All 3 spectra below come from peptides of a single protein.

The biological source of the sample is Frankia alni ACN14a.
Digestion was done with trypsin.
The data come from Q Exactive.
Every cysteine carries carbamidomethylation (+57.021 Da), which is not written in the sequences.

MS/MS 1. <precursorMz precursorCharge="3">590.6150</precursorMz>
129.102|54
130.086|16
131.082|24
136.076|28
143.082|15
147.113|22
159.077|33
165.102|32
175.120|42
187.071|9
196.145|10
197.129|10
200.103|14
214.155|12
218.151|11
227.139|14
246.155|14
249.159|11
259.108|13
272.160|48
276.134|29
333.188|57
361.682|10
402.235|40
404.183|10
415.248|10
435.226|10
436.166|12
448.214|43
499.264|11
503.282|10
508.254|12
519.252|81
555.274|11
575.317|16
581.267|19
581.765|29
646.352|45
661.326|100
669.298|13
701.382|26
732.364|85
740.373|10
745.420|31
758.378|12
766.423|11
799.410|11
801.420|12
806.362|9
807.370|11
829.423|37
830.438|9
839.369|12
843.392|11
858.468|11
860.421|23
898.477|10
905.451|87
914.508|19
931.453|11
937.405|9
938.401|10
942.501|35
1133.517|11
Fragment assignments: 175.120 (y1 +R), 333.188 (y3 +AS), 448.214 (y4 +D), 519.252 (y5 +A), 661.326 (y7 +AA), 732.364 (y8 +A), 860.421 (y9 +Q), 931.453 (y10 +A), 1133.517 (y12 +SD), 159.077 (b2 +SA), 272.160 (b3 +I), 435.226 (b4 +Y), 843.392 (y9-NH3), 131.082 (a2), 143.082 (int(AA)), 187.071 (int(DA)), 200.103 (int(AQ)), 136.076 (imm Y)
Shortlist: {"SAIYTTSDAQAAAADASR": "99%"}
Apparently also in the isolation window: RGGIDATSAIKEAVPSAK (3+), giving 147.113 (y1), 218.151 (y2), 402.235 (y4), 499.264 (b5), 701.382 (y7), 758.378 (b8), 942.501 (b10)

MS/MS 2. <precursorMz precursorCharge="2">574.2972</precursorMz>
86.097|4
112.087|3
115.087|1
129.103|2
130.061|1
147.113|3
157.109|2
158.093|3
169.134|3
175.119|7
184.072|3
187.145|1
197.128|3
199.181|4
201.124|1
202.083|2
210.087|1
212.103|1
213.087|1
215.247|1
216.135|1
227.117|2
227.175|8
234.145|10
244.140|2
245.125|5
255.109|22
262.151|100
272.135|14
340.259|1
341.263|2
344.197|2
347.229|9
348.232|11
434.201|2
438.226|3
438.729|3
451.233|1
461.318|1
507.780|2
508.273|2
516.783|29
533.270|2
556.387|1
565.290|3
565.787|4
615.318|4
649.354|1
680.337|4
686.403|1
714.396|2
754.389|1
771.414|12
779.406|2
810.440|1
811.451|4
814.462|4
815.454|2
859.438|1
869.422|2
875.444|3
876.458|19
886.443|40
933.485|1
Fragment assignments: 175.119 (y1 +R), 262.151 (y2 +S), 434.201 (y4 +GD), 533.270 (y5 +V), 680.337 (y6 +F), 779.406 (y7 +V), 876.458 (y8 +P), 438.729 (y8++), 516.783 (y9++ +R), 272.135 (b2 +DR), 714.396 (b6), 771.414 (b7 +G), 886.443 (b8 +D), 157.109 (y1-H2O), 158.093 (y1-NH3), 245.125 (y2-NH3), 859.438 (y8-NH3), 507.780 (y9-H2O++), 508.273 (y9-NH3++), 255.109 (b2-NH3), 451.233 (b4-NH3), 754.389 (b7-NH3), 869.422 (b8-NH3), 244.140 (a2), 686.403 (a6), 565.290 (p-H2O++), 565.787 (p-NH3++), 169.134 (int(PV-CO)), 197.128 (int(PV)), 344.197 (int(PVF)), 615.318 (int(PVFVGD)), 112.087 (imm R-NH3)
Shortlist: {"DRPVFVGDSR": "99%"}

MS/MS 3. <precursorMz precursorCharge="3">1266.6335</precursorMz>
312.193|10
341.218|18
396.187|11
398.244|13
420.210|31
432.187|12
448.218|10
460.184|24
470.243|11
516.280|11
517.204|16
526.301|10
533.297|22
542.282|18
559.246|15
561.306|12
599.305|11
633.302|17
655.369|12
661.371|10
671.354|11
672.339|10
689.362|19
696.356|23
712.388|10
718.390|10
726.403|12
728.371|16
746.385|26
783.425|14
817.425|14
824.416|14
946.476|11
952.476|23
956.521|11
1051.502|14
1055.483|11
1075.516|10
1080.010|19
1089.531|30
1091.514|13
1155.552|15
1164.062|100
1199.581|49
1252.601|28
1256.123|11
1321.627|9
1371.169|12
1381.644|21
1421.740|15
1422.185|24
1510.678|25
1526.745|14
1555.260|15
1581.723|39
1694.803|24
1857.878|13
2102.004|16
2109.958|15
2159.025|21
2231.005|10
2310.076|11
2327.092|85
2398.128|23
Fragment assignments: 420.210 (y4), 533.297 (y5 +L), 696.356 (y6 +Y), 824.416 (y7 +Q), 952.476 (y8 +Q), 1089.531 (y9 +H), 1252.601 (y10 +Y), 1381.644 (y11 +E), 1510.678 (y12 +E), 1581.723 (y13 +A), 1694.803 (y14 +L), 1857.878 (y15 +Y), 2102.004 (y17 +PF), 1051.502 (y17++), 2159.025 (y18 +G), 1080.010 (y18++), 2327.092 (y20 +PA), 1164.062 (y20++), 2398.128 (y21 +A), 1199.581 (y21++), 1256.123 (y22++ +I), 1371.169 (y24++ +TE), 1526.745 (y27++ +PIT), 1555.260 (y28++ +G), 341.218 (b3 +VLQ), 398.244 (b4 +G), 526.301 (b6 +AG), 689.362 (b7 +Y), 746.385 (b8 +G), 956.521 (b10 +PI), 2310.076 (y20-NH3), 1155.552 (y20-NH3++), 671.354 (b7-H2O), 672.339 (b7-NH3), 728.371 (b8-H2O), 661.371 (a7), 718.390 (a8), 312.193 (int(PIT)), 470.243 (int(PAGPF)), 542.282 (int(PITTE)), 633.302 (int(PAGPFY)), 655.369 (int(PITTEI))
Shortlist: {"VLQGAGYGPITTEIAPAGPFYLAEEYHQQYLSDAK": "99%"}

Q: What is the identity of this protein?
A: Peptide methionine sulfoxide reductase MsrA (msrA, Q0RCK0).

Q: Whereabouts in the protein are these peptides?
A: DRPVFVGDSR (24-33), SAIYTTSDAQAAAADASR (143-160), VLQGAGYGPITTEIAPAGPFYLAEEYHQQYLSDAK (166-200).

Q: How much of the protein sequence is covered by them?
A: In residues: 63 of 233, or 27%.